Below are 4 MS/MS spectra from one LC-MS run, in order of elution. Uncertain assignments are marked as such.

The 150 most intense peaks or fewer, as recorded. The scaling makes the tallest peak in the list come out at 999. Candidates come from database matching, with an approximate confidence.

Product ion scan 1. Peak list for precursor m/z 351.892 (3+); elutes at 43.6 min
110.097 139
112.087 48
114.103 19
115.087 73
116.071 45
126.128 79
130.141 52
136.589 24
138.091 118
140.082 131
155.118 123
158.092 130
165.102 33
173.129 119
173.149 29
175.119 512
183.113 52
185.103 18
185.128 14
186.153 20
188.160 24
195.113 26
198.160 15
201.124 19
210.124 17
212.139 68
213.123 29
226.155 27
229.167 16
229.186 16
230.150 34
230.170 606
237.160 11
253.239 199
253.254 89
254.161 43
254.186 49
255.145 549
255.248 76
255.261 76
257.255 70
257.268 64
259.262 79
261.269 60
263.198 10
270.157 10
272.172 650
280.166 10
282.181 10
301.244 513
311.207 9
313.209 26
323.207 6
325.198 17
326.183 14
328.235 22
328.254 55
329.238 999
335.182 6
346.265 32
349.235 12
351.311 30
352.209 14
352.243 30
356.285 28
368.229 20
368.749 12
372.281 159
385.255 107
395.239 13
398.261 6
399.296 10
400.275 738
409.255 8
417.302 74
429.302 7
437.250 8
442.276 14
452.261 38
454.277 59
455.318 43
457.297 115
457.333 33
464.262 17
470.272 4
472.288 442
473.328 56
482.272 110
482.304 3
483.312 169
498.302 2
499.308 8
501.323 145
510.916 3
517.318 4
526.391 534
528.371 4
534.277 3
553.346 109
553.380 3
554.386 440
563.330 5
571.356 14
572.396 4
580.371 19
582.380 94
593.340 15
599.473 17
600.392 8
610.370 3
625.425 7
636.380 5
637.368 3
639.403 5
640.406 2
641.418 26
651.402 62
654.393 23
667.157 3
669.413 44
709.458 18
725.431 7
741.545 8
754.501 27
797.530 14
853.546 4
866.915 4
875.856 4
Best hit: (tmt)-VAT(-h2o)VSLPR
Certainty: 0.75
Ion assignments: 175.12 is y(1); 272.17 is y(2); 136.59 is y(2)^2; 385.26 is y(3); 472.29 is y(4); 571.36 is y(5); 654.39 is y(6); 725.43 is y(7); 329.24 is b(1); 400.28 is b(2); 483.31 is b(3); 582.38 is b(4); 669.41 is b(5); 158.09 is y(1)-NH3; 254.16 is y(2)-H2O; 255.15 is y(2)-NH3; 368.23 is y(3)-NH3; 454.28 is y(4)-H2O; 553.35 is y(5)-H2O; 636.38 is y(6)-H2O; 637.37 is y(6)-NH3; 651.40 is b(5)-H2O; 301.24 is a(1); 372.28 is a(2); 455.32 is a(3); 554.39 is a(4); 641.42 is a(5); 155.12 is int(T(-h2o)V-CO); 165.10 is int(T(-h2o)V-H2O); 173.13 is int(SL-CO); 183.11 is int(T(-h2o)V); 201.12 is int(SL); 112.09 is R-NH3 immonium; 230.17 is cleaved tag; 126.13 is tag reporter; 130.14 is tag reporter

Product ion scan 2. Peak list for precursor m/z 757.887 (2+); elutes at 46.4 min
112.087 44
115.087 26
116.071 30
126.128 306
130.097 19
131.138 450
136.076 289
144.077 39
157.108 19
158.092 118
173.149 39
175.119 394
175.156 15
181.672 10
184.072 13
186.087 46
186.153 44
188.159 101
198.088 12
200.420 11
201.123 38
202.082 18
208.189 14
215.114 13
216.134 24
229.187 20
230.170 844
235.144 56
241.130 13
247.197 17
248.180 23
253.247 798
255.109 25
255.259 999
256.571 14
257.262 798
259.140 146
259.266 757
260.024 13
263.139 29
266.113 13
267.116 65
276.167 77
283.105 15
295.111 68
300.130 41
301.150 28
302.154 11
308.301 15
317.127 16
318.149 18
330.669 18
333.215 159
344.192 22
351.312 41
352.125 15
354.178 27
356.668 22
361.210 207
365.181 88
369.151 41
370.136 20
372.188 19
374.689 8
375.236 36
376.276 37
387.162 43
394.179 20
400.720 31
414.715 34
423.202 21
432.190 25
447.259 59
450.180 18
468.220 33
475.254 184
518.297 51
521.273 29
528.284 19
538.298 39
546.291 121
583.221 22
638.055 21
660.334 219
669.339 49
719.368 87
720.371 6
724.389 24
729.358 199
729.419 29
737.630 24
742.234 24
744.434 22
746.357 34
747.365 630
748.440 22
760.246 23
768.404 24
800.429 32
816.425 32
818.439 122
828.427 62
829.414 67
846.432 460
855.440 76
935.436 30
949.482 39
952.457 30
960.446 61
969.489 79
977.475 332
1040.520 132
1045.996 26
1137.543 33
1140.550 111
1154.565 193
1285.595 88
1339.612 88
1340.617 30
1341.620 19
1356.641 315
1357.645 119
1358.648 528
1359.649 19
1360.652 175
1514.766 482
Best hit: (tmt)-MNANSVMYVTR
Certainty: 0.99
Species: Pisum sativum
Order not shown by the fragments: none
Ion assignments: 175.12 is y(1); 276.17 is y(2); 375.24 is y(3); 538.30 is y(4); 669.34 is y(5); 768.40 is y(6); 855.44 is y(7); 969.49 is y(8); 1040.52 is y(9); 1154.57 is y(10); 361.21 is b(1); 475.25 is b(2); 546.29 is b(3); 660.33 is b(4); 747.37 is b(5); 846.43 is b(6); 977.48 is b(7); 157.11 is y(1)-H2O; 158.09 is y(1)-NH3; 259.14 is y(2)-NH3; 521.27 is y(4)-NH3; 952.46 is y(8)-NH3; 1137.54 is y(10)-NH3; 528.28 is b(3)-H2O; 729.36 is b(5)-H2O; 828.43 is b(6)-H2O; 829.41 is b(6)-NH3; 960.45 is b(7)-NH3; 333.22 is a(1); 447.26 is a(2); 518.30 is a(3); 719.37 is a(5); 818.44 is a(6); 949.48 is a(7); 1514.77 is precursor; 300.13 is int(NAN); 301.15 is int(NSV); 318.15 is int(SVM); 372.19 is int(ANSV); 387.16 is int(NANS); 394.18 is int(VMY); 432.19 is int(NSVM); 112.09 is R-NH3 immonium; 136.08 is Y immonium; 230.17 is cleaved tag; 126.13 is tag reporter; 131.14 is tag reporter; 302.15 is int(NSV) iso1; 720.37 is a(5) iso1

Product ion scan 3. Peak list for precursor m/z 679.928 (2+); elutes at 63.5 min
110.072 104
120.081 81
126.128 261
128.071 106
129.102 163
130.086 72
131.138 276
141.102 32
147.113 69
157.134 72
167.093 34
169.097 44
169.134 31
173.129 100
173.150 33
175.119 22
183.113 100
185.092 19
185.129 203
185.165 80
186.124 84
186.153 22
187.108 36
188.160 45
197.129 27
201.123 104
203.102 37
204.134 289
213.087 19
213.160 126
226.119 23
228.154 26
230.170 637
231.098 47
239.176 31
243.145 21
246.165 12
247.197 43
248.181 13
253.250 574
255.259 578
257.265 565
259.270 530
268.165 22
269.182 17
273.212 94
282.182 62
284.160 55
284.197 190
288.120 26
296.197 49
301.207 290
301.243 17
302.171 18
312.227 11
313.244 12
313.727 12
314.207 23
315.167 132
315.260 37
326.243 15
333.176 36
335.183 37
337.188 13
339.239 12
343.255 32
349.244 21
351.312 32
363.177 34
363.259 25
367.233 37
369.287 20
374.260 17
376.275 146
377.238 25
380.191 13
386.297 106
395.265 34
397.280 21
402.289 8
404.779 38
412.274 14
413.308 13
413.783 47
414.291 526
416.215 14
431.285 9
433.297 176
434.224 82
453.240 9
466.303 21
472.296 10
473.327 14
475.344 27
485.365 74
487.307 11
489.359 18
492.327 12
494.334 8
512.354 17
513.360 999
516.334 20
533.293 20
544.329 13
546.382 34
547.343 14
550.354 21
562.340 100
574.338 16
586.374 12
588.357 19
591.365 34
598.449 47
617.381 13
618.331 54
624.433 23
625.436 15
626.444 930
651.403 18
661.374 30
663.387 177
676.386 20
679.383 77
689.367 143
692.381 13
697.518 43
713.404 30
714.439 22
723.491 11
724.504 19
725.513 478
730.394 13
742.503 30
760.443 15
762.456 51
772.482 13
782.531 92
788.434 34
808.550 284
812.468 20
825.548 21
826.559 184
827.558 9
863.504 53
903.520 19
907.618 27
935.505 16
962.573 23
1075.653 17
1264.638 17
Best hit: AIVIVTVTEGK(tmt)
Certainty: 0.90
Order not shown by the fragments: A1-I2
Ion assignments: 376.28 is y(1); 433.30 is y(2); 562.34 is y(3); 663.39 is y(4); 762.46 is y(5); 863.50 is y(6); 962.57 is y(7); 1075.65 is y(8); 185.13 is b(2); 284.20 is b(3); 397.28 is b(4); 544.33 is y(3)-H2O; 157.13 is a(2); 369.29 is a(4); 230.17 is cleaved tag; 126.13 is tag reporter; 131.14 is tag reporter

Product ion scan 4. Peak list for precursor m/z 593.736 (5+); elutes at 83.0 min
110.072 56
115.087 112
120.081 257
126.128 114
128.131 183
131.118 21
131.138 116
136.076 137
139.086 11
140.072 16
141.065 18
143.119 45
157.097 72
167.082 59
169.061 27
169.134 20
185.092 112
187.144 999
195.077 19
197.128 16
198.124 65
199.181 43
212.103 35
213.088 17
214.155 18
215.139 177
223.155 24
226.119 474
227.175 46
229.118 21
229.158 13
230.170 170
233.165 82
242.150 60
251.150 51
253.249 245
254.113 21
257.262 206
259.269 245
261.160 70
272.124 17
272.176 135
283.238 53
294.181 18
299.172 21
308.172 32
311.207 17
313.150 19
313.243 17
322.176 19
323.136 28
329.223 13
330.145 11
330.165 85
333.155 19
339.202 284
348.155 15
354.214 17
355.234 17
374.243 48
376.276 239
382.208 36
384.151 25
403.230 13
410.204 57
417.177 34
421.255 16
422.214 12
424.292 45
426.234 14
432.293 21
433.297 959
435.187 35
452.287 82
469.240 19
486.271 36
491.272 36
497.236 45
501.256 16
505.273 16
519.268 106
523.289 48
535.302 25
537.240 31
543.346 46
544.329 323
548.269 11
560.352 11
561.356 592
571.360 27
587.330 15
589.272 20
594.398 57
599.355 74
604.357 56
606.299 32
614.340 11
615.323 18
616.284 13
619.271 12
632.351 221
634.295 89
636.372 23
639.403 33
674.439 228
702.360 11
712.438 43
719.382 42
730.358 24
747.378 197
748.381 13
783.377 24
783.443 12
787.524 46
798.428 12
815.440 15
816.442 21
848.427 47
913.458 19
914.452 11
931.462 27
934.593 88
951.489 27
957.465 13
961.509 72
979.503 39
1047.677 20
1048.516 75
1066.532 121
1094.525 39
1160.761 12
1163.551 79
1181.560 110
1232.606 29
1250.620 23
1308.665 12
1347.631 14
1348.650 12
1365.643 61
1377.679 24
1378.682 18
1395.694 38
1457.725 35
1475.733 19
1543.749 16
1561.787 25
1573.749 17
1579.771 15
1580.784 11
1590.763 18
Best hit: TIDPNGLHLPSYSPSPQLIFIIQGK(tmt)
Certainty: 0.99
Order not shown by the fragments: T1-I2, P4-H8, P10-Y12, P14-S15, P16-Q17
Ion assignments: 376.28 is y(1); 433.30 is y(2); 561.36 is y(3); 674.44 is y(4); 787.52 is y(5); 934.59 is y(6); 1047.68 is y(7); 1160.76 is y(8); 215.14 is b(2); 330.17 is b(3); 848.43 is b(8); 961.51 is b(9); 1308.67 is b(12); 1395.69 is b(13); 1579.77 is b(15); 543.35 is y(3)-H2O; 544.33 is y(3)-NH3; 197.13 is b(2)-H2O; 1377.68 is b(13)-H2O; 187.14 is a(2); 157.10 is int(PS-CO); 167.08 is int(PS-H2O); 185.09 is int(PS); 198.12 is int(PQ-CO); 199.18 is int(LI-CO); 212.10 is int(PN); 213.09 is int(DP); 214.16 is int(QL-CO); 223.16 is int(LH-CO); 226.12 is int(PQ); 227.18 is int(LI); 229.12 is int(ID); 233.17 is int(IF-CO); 242.15 is int(QL); 251.15 is int(LH); 254.11 is int(SPS-H2O); 261.16 is int(IF); 272.12 is int(SPS); 299.17 is int(IQG); 308.17 is int(GLH); 313.15 is int(SPQ); 330.15 is int(PSY-H2O); 339.20 is int(PQL); 348.16 is int(PSY); 355.23 is int(QLI); 374.24 is int(LIF); 382.21 is int(PNGL); 384.15 is int(DPNG); 410.20 is int(PSPQ); 421.26 is int(GLHL); 422.21 is int(NGLH); 426.23 is int(SPQL); 435.19 is int(PSYS); 452.29 is int(PQLI); 519.27 is int(PNGLH); 523.29 is int(PSPQL); 599.36 is int(PQLIF); 619.27 is int(PSYSPS); 632.35 is int(PNGLHL); 636.37 is int(PSPQLI); 712.44 is int(PQLIFI); 110.07 is H immonium; 120.08 is F immonium; 136.08 is Y immonium; 230.17 is cleaved tag; 126.13 is tag reporter; 128.13 is tag reporter; 131.14 is tag reporter; 1378.68 is b(13)-H2O iso1; 1580.78 is b(15) iso1

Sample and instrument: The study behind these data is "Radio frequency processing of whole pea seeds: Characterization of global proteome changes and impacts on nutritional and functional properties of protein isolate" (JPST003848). Source species: Lathyrus oleraceus subsp. oleraceus. Experimental condition: material: seed protein isolate. Digest: trypsin. The measurements were made on Q Exactive.